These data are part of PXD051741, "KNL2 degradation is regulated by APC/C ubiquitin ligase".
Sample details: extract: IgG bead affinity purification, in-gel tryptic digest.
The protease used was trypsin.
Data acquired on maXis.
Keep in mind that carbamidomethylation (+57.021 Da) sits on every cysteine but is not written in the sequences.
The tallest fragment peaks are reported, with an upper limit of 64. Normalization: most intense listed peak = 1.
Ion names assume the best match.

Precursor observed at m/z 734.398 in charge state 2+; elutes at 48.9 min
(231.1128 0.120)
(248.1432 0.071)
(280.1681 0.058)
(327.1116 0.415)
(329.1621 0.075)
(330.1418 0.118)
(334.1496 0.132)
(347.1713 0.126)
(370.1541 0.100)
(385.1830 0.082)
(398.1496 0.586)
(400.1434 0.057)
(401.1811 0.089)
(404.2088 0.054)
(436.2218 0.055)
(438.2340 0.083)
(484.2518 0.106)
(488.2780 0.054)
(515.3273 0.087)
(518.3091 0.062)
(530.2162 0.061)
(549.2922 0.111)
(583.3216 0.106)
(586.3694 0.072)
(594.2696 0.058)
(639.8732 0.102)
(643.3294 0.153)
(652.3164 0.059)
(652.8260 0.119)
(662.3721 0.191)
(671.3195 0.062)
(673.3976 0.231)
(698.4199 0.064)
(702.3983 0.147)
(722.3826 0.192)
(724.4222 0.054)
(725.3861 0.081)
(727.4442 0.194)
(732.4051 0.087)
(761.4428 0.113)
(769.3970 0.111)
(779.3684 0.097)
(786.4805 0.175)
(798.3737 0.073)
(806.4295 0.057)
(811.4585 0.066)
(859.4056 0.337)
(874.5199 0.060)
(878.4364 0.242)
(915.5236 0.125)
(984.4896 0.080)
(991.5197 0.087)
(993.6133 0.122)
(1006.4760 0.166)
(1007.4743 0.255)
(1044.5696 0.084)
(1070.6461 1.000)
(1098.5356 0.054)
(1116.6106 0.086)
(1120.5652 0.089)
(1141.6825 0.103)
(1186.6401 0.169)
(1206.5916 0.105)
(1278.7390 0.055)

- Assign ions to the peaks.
  y5	549.2922
y6 +L	662.3721
y7 +V	761.4428
y8 +L	874.5199
y10 +PV	1070.6461
y11 +A	1141.6825
y12 +H	1278.7390
y12^2+	639.8732
b2 +[+42.0106]-M[+15.9949]H	327.1116
b3 +A	398.1496
b5 +PV	594.2696
b7 +LV	806.4295
b3-CH4SO	334.1496
a3	370.1541
parent-CH4SO^2+	702.3983
parent-H2O^2+	725.3861

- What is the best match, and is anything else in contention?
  {"[+42.0106]-M[+15.9949]HAPVLVLSDSLK": "99%"}

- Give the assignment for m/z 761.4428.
  It is y7 at m/z 761.4428: the last 7 residues (VLSDSLK), charge 1+.

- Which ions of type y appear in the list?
  y5, y6, y7, y8, y10, y11 and y12.

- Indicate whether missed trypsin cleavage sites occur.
  Missed sites: 0.

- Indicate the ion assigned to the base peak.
  m/z 1070.6461 is y10: the last 10 residues (PVLVLSDSLK), charge 1+.